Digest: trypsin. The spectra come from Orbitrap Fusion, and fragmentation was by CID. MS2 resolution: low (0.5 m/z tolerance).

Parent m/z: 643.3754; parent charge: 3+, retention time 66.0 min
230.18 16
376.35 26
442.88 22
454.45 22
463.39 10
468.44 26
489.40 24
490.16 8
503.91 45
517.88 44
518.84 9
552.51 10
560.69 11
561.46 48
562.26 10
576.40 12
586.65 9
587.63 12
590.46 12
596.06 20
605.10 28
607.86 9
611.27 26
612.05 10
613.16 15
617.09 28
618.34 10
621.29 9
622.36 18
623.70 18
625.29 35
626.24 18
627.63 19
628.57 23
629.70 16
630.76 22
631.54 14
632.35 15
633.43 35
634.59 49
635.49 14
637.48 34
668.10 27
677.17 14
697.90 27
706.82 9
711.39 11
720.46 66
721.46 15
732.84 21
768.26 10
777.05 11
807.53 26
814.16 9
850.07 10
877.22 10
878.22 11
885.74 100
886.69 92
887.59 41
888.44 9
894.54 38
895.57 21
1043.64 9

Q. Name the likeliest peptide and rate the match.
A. [TMT6plex]-K[TMT6plex]TC[Carbamidomethyl]SVSSSGSIK[TMT6plex] - very high

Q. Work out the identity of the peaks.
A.
y1	376.35
y2	489.40
y3	576.40
y4	633.43
y5	720.46
y6	807.53
y7	894.54
b4++	468.44
b5++	517.88
b6++	561.46
b7++	605.10
b9++	677.17
b11++	777.05
b6-H2O++	552.51
b7-H2O++	596.06
precursor-H2O+++	637.48
y5 iso1	721.46
y7 iso1	895.57

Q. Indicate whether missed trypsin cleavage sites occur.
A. Number missed: 1, directly after K1.

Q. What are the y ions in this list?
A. y1, y2, y3, y4, y5, y6 and y7.

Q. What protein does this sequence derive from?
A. Protein phosphatase 1 regulatory subunit 29 (ELFN2, Q5R3F8), residues 627 to 638.